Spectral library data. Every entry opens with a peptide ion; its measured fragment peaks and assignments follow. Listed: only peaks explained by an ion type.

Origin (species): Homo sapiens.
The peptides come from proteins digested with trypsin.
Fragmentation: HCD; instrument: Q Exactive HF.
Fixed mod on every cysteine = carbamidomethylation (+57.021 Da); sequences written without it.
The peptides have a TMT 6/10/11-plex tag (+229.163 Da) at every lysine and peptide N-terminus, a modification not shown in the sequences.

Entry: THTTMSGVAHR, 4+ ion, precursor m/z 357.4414
110.072 (100%) "H immonium"
175.119 (93%) "y1"
383.215 (72%) "y3"
326.684 (65%) "b4-H2O 2+"
468.277 (36%) "b2"
312.178 (35%) "y2"
331.218 (33%) "b1"
209.103 (33%) "internal-AH"
276.161 (31%) "b3-H2O 2+"
156.593 (30%) "y2 2+"
626.337 (28%) "y6"
157.097 (24%) "internal-GV"
230.170 (24%) "tag ion"
285.166 (19%) "b3 2+"
234.642 (18%) "b2 2+"
335.689 (15%) "b4 2+"
158.092 (15%) "y1-NH3"
295.151 (14%) "y2-NH3"
440.282 (13%) "a2"
303.223 (12%) "a1"
539.305 (11%) "y5"
181.108 (9%) "internal-AH-CO"
435.721 (9%) "b6-H2O 2+"
569.325 (9%) "b3"
192.111 (8%) "y3 2+"
551.315 (8%) "b3-H2O"
112.087 (8%) "R-NH3 immonium"
652.362 (7%) "b4-H2O"
670.372 (7%) "b4"
157.108 (6%) "y1-H2O"
Probability correct: 99%

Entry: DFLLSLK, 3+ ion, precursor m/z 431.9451
492.266 (100%) "b2"
376.276 (77%) "y1"
345.197 (71%) "b1"
605.350 (57%) "b3"
464.271 (42%) "a2"
576.392 (39%) "y3"
230.170 (26%) "tag ion"
489.360 (24%) "y2"
577.355 (23%) "a3"
173.129 (21%) "internal-LS-CO"
120.081 (13%) "F immonium"
718.434 (8%) "b4"
787.455 (6%) "b5-H2O"
689.476 (4%) "y4"
359.249 (3%) "y1-NH3"
558.382 (3%) "y3-H2O"
690.438 (3%) "a4"
201.123 (2%) "internal-LS"
805.466 (2%) "b5"
183.113 (2%) "internal-LS-H2O"
671.465 (2%) "y4-H2O"
Probability correct: 99%

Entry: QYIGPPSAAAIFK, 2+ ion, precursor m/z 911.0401
230.170 (100%) "tag ion"
358.228 (77%) "b1"
521.292 (76%) "b2"
523.344 (34%) "y2"
691.398 (31%) "b4"
376.275 (29%) "y1"
330.234 (28%) "a1"
493.297 (28%) "a2"
634.376 (27%) "b3"
636.428 (17%) "y3"
606.381 (15%) "a3"
1187.700 (15%) "y10"
1130.677 (14%) "y9"
707.465 (13%) "y4"
1033.628 (9%) "y8"
778.502 (9%) "y5"
495.256 (9%) "internal-PPSAAA"
424.219 (6%) "internal-PPSAA"
1185.647 (6%) "b10"
120.081 (6%) "F immonium"
1114.611 (5%) "b9"
353.182 (5%) "internal-PPSA"
849.539 (5%) "y6"
136.076 (5%) "Y immonium"
936.574 (4%) "y7"
1043.573 (4%) "b8"
Probability correct: 99%

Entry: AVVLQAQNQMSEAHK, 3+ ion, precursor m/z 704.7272
499.344 (100%) "b3"
612.428 (60%) "b4"
376.276 (54%) "y1"
230.170 (53%) "tag ion"
740.487 (47%) "b5"
400.276 (39%) "b2"
513.335 (34%) "y2"
110.072 (23%) "H immonium"
800.447 (23%) "y5"
811.524 (21%) "b6"
301.207 (21%) "b1"
584.372 (20%) "y3"
257.171 (15%) "y2 2+"
243.109 (13%) "internal-QN"
931.488 (10%) "y6"
200.103 (10%) "internal-QA"
713.415 (8%) "y4"
372.281 (8%) "a2"
471.349 (7%) "a3"
273.212 (7%) "a1"
712.492 (7%) "a5"
242.150 (7%) "internal-LQ"
939.582 (6%) "b7"
695.404 (5%) "y4-H2O"
292.689 (5%) "y3 2+"
425.178 (4%) "internal-SEAH"
209.103 (4%) "internal-AH"
314.146 (3%) "internal-AQN"
584.433 (3%) "a4"
1042.520 (3%) "y7-NH3"
1053.625 (3%) "b8"
400.727 (3%) "y5 2+"
495.324 (2%) "y2-H2O"
181.108 (2%) "internal-AH-CO"
217.082 (2%) "internal-SE"
521.765 (2%) "y7-NH3 2+"
782.434 (2%) "y5-H2O"
Probability correct: 99%

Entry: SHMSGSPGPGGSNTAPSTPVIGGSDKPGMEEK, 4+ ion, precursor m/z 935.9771
816.387 (100%) "b6"
638.870 (84%) "y7 2+"
230.170 (81%) "tag ion"
919.475 (73%) "y6"
798.377 (71%) "b6-H2O"
951.524 (57%) "y14 2+"
788.392 (46%) "a6"
970.461 (44%) "b8"
454.261 (44%) "b2"
729.355 (42%) "b5"
796.921 (39%) "y11 2+"
853.463 (38%) "y12 2+"
585.302 (37%) "b3"
376.276 (33%) "y1"
1094.091 (28%) "y17 2+"
268.129 (26%) "internal-PST-H2O"
169.134 (26%) "internal-PV-CO"
197.129 (23%) "internal-PV"
1592.833 (21%) "y11"
672.333 (21%) "b4"
167.082 (20%) "internal-SP-H2O"
399.692 (18%) "b6-H2O 2+"
505.319 (17%) "y2"
485.735 (16%) "b8 2+"
1276.735 (16%) "y7"
155.081 (16%) "internal-PG"
413.177 (15%) "internal-PGGSN"
733.339 (14%) "b14-H2O 2+"
591.283 (14%) "b11 2+"
299.135 (13%) "internal-GSPG"
634.360 (13%) "y3"
822.423 (12%) "y5"
482.261 (11%) "internal-PSTPV"
408.698 (11%) "b6 2+"
212.103 (11%) "internal-GPG"
426.266 (11%) "a2"
768.410 (10%) "y10 2+"
455.318 (10%) "internal-KP"
562.771 (10%) "b10 2+"
691.820 (10%) "b13 2+"
366.177 (9%) "internal-PGPGG"
453.209 (9%) "internal-PGPGGS"
317.202 (9%) "b1"
711.344 (9%) "b5-H2O"
286.140 (9%) "internal-PST"
557.307 (9%) "a3"
339.166 (8%) "internal-SPGP"
185.092 (8%) "internal-SP"
625.792 (8%) "b12-H2O 2+"
309.155 (8%) "internal-PGPG"
Probability correct: 99%

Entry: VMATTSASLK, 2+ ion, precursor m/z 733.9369
230.170 (100%) "tag ion"
329.238 (37%) "b1"
460.279 (32%) "b2"
301.243 (31%) "a1"
376.276 (29%) "y1"
531.317 (20%) "b3"
576.392 (14%) "y3"
1138.634 (13%) "y9"
632.364 (12%) "b4"
489.360 (10%) "y2"
936.557 (10%) "y7"
978.513 (10%) "b8"
820.444 (9%) "b6"
647.429 (9%) "y4"
835.508 (9%) "y6"
1007.594 (8%) "y8"
891.481 (8%) "b7"
802.433 (6%) "b6-H2O"
503.322 (5%) "a3"
873.471 (5%) "b7-H2O"
715.398 (5%) "b5-H2O"
960.503 (5%) "b8-H2O"
432.285 (4%) "a2"
1073.586 (4%) "b9-H2O"
604.368 (3%) "a4"
792.448 (3%) "a6"
Probability correct: 99%